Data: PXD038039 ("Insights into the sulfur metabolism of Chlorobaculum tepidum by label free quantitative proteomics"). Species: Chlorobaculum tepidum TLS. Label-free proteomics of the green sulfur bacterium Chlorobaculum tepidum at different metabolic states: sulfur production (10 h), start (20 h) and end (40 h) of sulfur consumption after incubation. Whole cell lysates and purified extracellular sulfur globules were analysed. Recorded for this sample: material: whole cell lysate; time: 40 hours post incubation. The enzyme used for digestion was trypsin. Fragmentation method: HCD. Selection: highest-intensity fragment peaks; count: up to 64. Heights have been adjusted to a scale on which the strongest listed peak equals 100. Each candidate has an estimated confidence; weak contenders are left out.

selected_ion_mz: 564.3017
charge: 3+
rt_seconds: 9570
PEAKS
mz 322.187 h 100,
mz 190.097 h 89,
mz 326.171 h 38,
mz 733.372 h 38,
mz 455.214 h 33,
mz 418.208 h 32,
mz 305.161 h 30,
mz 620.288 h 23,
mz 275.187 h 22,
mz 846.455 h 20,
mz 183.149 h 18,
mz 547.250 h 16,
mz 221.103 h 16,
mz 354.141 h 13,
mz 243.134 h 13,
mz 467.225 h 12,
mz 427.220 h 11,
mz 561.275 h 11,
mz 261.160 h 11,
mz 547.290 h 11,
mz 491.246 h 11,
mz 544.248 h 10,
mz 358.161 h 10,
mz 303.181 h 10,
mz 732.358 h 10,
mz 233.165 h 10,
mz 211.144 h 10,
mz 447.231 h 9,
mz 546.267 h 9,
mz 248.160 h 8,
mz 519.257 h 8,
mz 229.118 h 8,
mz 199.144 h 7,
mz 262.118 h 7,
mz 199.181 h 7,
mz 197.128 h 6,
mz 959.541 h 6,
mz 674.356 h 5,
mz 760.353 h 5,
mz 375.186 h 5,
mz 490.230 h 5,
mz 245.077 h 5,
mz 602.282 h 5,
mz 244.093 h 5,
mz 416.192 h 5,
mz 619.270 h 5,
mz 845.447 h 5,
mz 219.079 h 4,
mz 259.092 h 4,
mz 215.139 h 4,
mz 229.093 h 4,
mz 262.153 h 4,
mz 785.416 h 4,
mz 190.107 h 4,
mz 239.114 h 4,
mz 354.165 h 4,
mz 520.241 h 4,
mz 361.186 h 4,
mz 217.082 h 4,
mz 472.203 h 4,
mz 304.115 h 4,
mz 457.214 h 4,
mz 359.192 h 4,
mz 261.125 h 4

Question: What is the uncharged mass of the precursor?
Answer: Take the m/z, subtract 1.00728, multiply what remains by 3, and you get 1689.883 Da.

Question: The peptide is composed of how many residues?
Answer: 14 residues in total.

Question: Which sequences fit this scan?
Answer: FNVEEILIIENETK
Confidence in the match: 0.99

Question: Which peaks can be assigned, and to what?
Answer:
248.160  y2
491.246  y4
620.288  y5
733.372  y6
846.455  y7
959.541  y8
262.118  b2
361.186  b3
490.230  b4
619.270  b5
732.358  b6
845.447  b7
359.192  y3-18
602.282  y5-18

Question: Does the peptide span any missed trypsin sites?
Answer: None were missed.

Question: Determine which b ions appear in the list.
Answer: b2, b3, b4, b5, b6 and b7.